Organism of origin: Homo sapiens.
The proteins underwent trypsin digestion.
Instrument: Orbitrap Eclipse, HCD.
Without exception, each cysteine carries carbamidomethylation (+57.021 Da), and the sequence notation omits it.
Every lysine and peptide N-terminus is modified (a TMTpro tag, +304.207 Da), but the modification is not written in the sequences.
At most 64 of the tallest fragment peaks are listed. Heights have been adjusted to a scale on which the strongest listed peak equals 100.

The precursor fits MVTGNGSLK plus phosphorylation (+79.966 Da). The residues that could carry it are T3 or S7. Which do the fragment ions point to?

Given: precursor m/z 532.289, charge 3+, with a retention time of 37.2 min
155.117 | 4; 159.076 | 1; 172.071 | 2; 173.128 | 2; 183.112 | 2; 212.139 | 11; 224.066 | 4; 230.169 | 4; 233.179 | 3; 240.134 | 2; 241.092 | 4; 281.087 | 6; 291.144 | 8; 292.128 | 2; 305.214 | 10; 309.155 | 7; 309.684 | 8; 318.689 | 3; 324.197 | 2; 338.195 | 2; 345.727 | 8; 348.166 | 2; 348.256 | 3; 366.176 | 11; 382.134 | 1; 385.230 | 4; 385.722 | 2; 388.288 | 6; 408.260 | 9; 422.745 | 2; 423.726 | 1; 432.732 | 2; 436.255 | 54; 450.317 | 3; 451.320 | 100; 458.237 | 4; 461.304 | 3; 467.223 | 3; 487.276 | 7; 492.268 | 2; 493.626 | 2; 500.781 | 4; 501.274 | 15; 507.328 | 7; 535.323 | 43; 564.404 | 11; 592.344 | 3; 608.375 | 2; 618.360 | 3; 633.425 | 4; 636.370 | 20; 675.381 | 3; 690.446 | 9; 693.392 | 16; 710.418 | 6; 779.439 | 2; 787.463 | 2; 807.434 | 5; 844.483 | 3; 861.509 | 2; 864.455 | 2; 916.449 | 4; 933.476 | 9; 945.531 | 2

On the basis of b_3 at 636.370, b_4 at 693.392 and b_5 at 807.434, the site that fits is S7, not T3. The modification is located at S7, i.e. MVTGNGS[+79.9663]LK.

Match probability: 0.99
Assignments: y_1 (451.320), b_1 (436.255), b_2 (535.323), b_3 (636.370), b_4 (693.392), y_2 (564.404), intact tag (305.214), a_1 (408.260), b_7-H3PO4 (933.476), y_4-H3PO4 (690.446), y_4-H3PO4++ (345.727), a_2 (507.328), internal-S[+79.9663]L (281.087), b_5 (807.434), y_3-H3PO4 (633.425), b_3-H2O (618.360), b_4-H2O (675.381), a_5 (779.439), internal-GN (172.071), b_6 (864.455), a_3 (608.375), y_6-H3PO4 (861.509), internal-TG (159.076)